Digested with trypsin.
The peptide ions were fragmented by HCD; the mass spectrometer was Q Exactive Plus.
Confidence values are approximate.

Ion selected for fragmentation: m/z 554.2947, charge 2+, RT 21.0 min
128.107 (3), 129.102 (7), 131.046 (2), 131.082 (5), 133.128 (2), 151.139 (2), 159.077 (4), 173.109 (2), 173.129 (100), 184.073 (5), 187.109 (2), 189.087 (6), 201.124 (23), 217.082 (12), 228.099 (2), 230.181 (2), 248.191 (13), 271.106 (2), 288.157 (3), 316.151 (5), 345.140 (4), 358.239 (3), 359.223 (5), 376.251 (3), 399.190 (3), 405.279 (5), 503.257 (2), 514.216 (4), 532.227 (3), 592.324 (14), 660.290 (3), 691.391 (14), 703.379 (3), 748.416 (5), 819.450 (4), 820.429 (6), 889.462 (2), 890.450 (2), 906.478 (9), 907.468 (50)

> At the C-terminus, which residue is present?
Residue: lysine (K).

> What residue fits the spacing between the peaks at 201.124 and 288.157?
The interval measures 87.033 and matches serine (S), residue mass 87.032.

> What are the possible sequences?
TVSEVSEQPK(+4.03) [very strong]

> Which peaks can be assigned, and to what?
y1-H2O+: 133.128
y1+: 151.139
a2+: 173.129
internal VS: 187.109
internal SE-CO: 189.087
b2+: 201.124
internal SE: 217.082
y2-H2O+: 230.181
y2+: 248.191
b3+: 288.157
internal VSE: 316.151
internal SEQ: 345.140
y3-H2O+: 358.239
y3-NH3+: 359.223
y3+: 376.251
b4-H2O+: 399.190
y5+: 592.324
y6+: 691.391
y7+: 820.429
y8-H2O+: 889.462
y8-NH3+: 890.450
y8+: 907.468

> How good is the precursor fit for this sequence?
Expected m/z 554.2951; deviation -0.8 ppm.

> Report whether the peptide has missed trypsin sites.
Missed sites: 0.

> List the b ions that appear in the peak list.
b2 and b3.